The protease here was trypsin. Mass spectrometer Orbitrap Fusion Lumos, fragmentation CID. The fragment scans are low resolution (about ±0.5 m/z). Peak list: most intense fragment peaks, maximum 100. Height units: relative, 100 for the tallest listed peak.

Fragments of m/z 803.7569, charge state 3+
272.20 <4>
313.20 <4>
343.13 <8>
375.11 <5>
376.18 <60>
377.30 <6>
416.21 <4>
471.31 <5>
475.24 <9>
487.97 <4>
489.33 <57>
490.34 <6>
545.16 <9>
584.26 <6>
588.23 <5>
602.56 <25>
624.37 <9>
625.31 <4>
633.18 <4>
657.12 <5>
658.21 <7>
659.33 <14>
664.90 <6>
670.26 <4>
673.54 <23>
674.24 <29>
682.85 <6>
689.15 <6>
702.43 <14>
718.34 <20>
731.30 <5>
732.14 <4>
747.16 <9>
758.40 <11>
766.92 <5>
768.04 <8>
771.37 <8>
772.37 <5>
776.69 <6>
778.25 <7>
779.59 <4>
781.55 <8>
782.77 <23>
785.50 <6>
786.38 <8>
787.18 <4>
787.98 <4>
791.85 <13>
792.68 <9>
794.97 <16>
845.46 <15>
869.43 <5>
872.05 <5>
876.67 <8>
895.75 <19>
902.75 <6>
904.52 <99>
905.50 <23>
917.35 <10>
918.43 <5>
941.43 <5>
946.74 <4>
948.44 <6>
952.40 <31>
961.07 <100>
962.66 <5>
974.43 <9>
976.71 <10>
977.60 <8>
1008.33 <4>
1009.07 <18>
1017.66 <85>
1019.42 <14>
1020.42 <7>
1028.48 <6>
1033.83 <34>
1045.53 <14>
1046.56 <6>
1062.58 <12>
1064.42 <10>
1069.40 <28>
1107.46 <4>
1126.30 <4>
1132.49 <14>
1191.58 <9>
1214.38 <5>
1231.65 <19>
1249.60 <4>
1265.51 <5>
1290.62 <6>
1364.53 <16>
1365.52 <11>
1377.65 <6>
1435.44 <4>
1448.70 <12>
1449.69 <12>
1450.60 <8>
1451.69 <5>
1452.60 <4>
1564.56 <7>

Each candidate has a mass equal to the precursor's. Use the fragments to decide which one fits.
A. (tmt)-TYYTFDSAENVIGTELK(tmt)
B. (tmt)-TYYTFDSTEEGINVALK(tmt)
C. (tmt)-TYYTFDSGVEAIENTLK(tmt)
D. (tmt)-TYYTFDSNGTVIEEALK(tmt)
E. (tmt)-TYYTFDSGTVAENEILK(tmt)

E - (tmt)-TYYTFDSGTVAENEILK(tmt).

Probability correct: 99%
Ion assignments:
- y1, 376.18
- y2, 489.33
- y5, 845.46
- y6, 974.43
- y7, 1045.53
- b4, 758.40
- b7, 1107.46
- b9, 1265.51
- b10, 1364.53
- b10++, 682.85
- b11++, 718.34
- b12++, 782.77
- b14++, 904.52
- b15++, 961.07
- b16++, 1017.66
- y2-H2O, 471.31
- y7-NH3, 1028.48
- b9-H2O++, 624.37
- b15-H2O++, 952.40
- b10-H2O++ or b10-NH3++, 674.24
- y1 M+1, 377.30
- y2 M+1, 490.34
- y7 M+1, 1046.56
- b10 M+1, 1365.52